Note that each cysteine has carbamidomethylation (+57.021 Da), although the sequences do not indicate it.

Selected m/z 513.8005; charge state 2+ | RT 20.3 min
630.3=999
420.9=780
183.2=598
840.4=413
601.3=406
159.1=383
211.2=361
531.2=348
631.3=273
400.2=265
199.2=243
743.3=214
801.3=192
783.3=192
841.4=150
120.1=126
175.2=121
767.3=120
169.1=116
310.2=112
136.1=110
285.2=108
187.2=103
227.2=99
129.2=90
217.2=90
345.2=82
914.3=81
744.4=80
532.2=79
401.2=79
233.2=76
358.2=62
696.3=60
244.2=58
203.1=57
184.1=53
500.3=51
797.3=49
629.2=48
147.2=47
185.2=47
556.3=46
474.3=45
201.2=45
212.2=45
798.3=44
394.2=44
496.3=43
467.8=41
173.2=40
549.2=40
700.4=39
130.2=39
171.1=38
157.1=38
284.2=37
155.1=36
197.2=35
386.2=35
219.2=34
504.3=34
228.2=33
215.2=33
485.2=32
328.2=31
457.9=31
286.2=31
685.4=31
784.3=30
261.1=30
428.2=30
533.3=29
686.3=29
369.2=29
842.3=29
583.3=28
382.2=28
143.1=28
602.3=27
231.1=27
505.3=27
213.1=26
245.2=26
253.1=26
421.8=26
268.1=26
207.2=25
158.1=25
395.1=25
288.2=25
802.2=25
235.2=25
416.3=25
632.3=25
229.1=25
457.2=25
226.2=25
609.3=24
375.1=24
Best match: SVPIVGEGLR [0.99]
Mods: none
Cleavages seen: 8 of 9
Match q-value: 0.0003
Protein match: Fl(2)d-associated complex component (Flacc, Q9VWN4)
Protein positions: 1126-1135
Neutral mass: 1025.586 Da
Order taken from the database: S1-V2
Fragment annotation: 175.2 -> y1 +R, 288.2 -> y2 +L, 345.2 -> y3 +G, 474.3 -> y4 +E, 531.2 -> y5 +G, 630.3 -> y6 +V, 743.3 -> y7 +I, 840.4 -> y8 +P, 420.9 -> y8^2+, 187.2 -> b2 +SV, 284.2 -> b3 +P, 496.3 -> b5 +IV, 457.2 -> y4-17, 169.1 -> b2-18, 159.1 -> a2, 369.2 -> a4, 532.2 -> y5 isotope, 631.3 -> y6 isotope, 744.4 -> y7 isotope, 841.4 -> y8 isotope

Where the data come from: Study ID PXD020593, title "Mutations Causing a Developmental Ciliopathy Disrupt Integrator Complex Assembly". Species in the dataset: Drosophila melanogaster and Homo sapiens. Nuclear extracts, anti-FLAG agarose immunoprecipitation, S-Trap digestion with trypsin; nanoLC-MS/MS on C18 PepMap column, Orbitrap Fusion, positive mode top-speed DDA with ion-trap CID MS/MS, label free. Proteins were cut into peptides with trypsin. For these measurements the instrument was Orbitrap Fusion. Fragment m/z values are accurate only to about 0.5.